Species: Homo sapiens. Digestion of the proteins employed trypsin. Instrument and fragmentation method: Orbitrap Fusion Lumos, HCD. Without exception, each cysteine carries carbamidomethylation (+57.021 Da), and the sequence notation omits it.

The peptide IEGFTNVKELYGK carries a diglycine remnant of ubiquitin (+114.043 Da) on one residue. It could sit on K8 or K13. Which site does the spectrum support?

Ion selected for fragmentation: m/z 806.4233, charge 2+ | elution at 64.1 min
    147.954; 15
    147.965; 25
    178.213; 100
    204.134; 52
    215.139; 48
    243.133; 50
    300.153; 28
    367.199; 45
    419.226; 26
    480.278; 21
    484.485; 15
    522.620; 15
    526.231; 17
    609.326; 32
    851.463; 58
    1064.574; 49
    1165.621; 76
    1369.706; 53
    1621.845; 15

The modified residue is K8: IEGFTNVK[GG]ELYGK. A fit to y2 at 204.134, y3 at 367.199 and y5 at 609.326 is obtained with K8 and not with K13.

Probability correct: 99%
Labelled peaks:
m/z 204.134: y2
m/z 215.139: a2
m/z 243.133: b2
m/z 300.153: b3
m/z 367.199: y3
m/z 480.278: y4
m/z 609.326: y5
m/z 851.463: y6
m/z 1064.574: y8
m/z 1165.621: y9
m/z 1369.706: y11